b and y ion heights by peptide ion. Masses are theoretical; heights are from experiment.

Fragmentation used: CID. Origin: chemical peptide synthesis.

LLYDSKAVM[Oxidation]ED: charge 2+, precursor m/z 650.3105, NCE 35
[
- 227.175 | 19 b_2,
- 263.087 | 4 y_2,
- 390.239 | 6 b_3,
- 410.123 | 36 y_3,
- 445.753 | 3 b_8^2+,
- 505.266 | 10 b_4,
- 509.191 | 7 y_4,
- 519.270 | 11 b_9^2+,
- 537.226 | 33 y_9^2+,
- 580.228 | 14 y_5,
- 583.792 | 43 b_10^2+,
- 592.298 | 11 b_5,
- 593.768 | 11 y_10^2+,
- 708.323 | 10 y_6,
- 720.393 | 10 b_6,
- 791.430 | 10 b_7,
- 795.355 | 24 y_7,
- 890.498 | 54 b_8,
- 910.382 | 35 y_8,
- 1037.534 | 29 b_9,
- 1073.446 | 100 y_9,
- 1186.530 | 2 y_10
]

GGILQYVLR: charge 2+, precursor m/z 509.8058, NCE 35
[
- 175.119 | 13 y_1,
- 228.134 | 31 b_3,
- 288.203 | 41 y_2,
- 339.700 | 4 y_5^2+,
- 341.218 | 34 b_4,
- 387.271 | 30 y_3,
- 396.242 | 34 y_6^2+,
- 452.784 | 24 y_7^2+,
- 469.277 | 31 b_5,
- 481.295 | 8 y_8^2+,
- 550.335 | 85 y_4,
- 632.340 | 16 b_6,
- 678.393 | 100 y_5,
- 731.409 | 28 b_7,
- 791.477 | 54 y_6,
- 844.493 | 28 b_8,
- 904.561 | 1 y_7
]

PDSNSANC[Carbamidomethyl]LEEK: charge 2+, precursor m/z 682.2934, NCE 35
[
- 213.087 | 17 b_2,
- 276.155 | 33 y_2,
- 300.119 | 14 b_3,
- 396.681 | 14 y_6^2+,
- 405.198 | 23 y_3,
- 414.162 | 23 b_4,
- 501.194 | 13 b_5,
- 518.282 | 37 y_4,
- 532.737 | 1 y_9^2+,
- 572.231 | 14 b_6,
- 576.253 | 19 y_10^2+,
- 633.767 | 20 y_11^2+,
- 792.356 | 100 y_6,
- 846.305 | 10 b_8,
- 863.393 | 83 y_7,
- 950.425 | 90 y_8,
- 959.389 | 9 b_9,
- 1064.468 | 36 y_9,
- 1088.431 | 46 b_10,
- 1151.500 | 94 y_10,
- 1217.474 | 24 b_11,
- 1266.527 | 31 y_11
]